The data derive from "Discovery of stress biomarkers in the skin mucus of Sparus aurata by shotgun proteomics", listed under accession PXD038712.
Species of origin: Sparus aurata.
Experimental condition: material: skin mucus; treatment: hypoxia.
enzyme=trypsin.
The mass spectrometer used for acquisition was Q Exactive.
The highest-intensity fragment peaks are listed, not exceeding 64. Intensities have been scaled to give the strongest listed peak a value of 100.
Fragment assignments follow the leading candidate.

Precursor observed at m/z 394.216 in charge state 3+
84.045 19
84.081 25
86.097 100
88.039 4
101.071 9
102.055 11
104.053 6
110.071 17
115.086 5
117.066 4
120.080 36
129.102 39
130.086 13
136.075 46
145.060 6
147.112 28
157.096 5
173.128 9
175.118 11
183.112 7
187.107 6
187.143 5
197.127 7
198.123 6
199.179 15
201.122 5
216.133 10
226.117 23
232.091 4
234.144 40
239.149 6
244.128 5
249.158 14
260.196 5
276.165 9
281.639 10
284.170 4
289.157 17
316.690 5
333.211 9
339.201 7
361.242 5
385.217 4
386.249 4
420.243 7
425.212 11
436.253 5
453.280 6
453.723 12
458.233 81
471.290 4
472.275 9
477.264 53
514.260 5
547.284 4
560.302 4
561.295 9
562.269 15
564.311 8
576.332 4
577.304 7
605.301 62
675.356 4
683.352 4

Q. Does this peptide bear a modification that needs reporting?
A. No, none to report.

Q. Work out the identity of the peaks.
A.
84.081	immonium K-17
88.039	immonium D
120.080	b2-17^2
129.102	y1-18
130.086	y1-17
147.112	y1
216.133	y2-18
226.117	internal VGS-18
234.144	y2
239.149	b2-17
244.128	internal VGS
333.211	y3
420.243	y4
458.233	b4
477.264	y5
576.332	y6
577.304	a5
605.301	b5

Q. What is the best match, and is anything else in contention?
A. VRSDFVGSVSK
Reliability: 99%

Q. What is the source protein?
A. Caspase a (LOC115594230, A0A671UXN2), residues 9 to 19; it is shared, with other genes numbering 1.

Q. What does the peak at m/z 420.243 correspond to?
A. m/z 420.243 = y4; the last 4 residues (SVSK), charge 1+.

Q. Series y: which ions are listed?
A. y1, y2, y3, y4, y5 and y6.

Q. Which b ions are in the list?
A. b4 and b5.